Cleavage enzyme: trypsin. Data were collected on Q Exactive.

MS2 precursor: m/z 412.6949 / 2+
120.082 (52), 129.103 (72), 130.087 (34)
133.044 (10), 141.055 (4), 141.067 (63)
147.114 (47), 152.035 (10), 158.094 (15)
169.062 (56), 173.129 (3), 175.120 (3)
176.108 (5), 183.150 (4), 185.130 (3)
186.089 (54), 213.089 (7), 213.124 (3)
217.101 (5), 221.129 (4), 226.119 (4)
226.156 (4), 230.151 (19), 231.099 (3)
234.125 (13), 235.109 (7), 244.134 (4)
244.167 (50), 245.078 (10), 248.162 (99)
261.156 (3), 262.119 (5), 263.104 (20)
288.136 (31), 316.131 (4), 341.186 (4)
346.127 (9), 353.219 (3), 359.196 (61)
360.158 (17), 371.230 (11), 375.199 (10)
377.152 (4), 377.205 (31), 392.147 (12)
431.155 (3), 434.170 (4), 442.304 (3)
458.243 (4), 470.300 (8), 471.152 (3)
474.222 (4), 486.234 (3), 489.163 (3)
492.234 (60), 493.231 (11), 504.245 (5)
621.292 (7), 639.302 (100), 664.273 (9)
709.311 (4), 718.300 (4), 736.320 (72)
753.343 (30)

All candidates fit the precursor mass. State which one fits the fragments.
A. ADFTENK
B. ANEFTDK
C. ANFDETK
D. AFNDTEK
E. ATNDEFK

(C)

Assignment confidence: 0.99
Fragment matches: 639.302 (y5), 248.162 (y2), 129.103 (y1-H2O), 736.320 (y6-NH3), 359.196 (y3-H2O), 492.234 (y4), 169.062 (b2-NH3), 186.089 (b2), 120.082 (F immonium), 147.114 (y1), 130.087 (y1-NH3), 377.205 (y3), 753.343 (y6), 263.104 (internal-FD), 230.151 (y2-H2O), 158.094 (a2), 234.125 (internal-NF-CO), 392.147 (internal-FDE), 245.078 (internal-DE), 346.127 (internal-DET), 213.089 (internal-ET-H2O), 235.109 (internal-FD-CO), 621.292 (y5-H2O), 262.119 (internal-NF), 474.222 (y4-H2O), 316.131 (b3-NH3), 231.099 (internal-ET), 431.155 (b4-NH3)